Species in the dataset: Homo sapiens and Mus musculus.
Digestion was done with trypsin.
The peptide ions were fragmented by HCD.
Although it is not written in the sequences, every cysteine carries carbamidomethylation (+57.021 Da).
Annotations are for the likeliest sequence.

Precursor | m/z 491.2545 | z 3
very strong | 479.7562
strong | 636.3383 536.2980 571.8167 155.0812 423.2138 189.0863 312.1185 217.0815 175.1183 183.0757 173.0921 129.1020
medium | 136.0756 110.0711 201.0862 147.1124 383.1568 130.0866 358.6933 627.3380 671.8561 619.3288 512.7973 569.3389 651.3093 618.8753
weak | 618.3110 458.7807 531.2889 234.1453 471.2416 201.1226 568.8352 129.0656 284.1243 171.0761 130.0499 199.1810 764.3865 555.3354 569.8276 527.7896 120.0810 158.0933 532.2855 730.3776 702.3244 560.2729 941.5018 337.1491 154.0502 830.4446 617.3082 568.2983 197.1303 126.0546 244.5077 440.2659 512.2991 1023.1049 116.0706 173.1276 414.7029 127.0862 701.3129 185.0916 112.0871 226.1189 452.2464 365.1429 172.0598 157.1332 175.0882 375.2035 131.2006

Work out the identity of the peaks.
112.0871 = imm. R-NH3 | 158.0933 = y_1-NH3 | 173.0921 = a_2 | 175.1183 = y_1 | 183.0757 = b_2-H2O | 201.0862 = b_2 | 312.1185 = b_3-H2O | 358.6933 = y_6^2 | 383.1568 = b_4-H2O | 414.7029 = y_7-NH3^2 | 423.2138 = y_7^2 | 471.2416 = y_8-NH3^2 | 479.7562 = y_8^2 | 527.7896 = y_9-NH3^2 | 536.2980 = y_9^2 | 560.2729 = y_5 | 571.8167 = y_10^2 | 627.3380 = b_6 | 636.3383 = y_11^2 | 671.8561 = y_12^2

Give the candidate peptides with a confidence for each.
EAEALIERGQAER
How sure: 0.99

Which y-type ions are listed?
y1, y5, y6, y7, y8, y9, y10, y11 and y12.

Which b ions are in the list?
b2 and b6.

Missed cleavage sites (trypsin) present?
The chain stayed uncut after R8, which makes 1.